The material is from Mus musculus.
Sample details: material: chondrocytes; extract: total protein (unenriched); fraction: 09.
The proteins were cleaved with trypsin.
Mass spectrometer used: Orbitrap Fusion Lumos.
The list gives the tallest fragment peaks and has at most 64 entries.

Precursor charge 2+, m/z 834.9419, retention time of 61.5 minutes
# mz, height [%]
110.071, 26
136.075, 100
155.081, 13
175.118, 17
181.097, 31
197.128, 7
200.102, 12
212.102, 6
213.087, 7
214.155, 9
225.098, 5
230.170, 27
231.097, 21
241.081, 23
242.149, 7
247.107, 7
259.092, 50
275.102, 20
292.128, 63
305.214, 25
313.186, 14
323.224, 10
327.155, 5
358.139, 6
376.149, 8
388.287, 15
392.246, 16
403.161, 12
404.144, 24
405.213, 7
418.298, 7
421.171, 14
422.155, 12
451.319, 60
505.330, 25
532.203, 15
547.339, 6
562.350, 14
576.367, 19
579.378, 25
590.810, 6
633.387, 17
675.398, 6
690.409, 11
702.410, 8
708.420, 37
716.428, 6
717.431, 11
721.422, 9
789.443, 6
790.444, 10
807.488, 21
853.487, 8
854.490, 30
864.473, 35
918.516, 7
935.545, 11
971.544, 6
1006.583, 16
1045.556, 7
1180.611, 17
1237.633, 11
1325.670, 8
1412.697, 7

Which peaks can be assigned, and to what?
451.319,y1 +K(tmtpro)
579.378,y2 +Q
708.420,y3 +E
807.488,y4 +V
935.545,y5 +Q
1006.583,y6 +A
259.092,b2 +EE
422.155,b3 +Y
562.350,y2-NH3
690.409,y3-H2O
918.516,y5-NH3
241.081,b2-H2O
404.144,b3-H2O
532.203,b4-H2O
231.097,a2
200.102,int AQ
214.155,int QL-CO
242.149,int QL
292.128,int YQ
313.186,int QLA
403.161,int EYQ-H2O
405.213,int YQL
421.171,int EYQ
136.075,immonium Y
305.214,whole tag

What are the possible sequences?
EEYQLAQVEQK(tmtpro) - 0.99

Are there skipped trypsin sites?
The peptide contains none.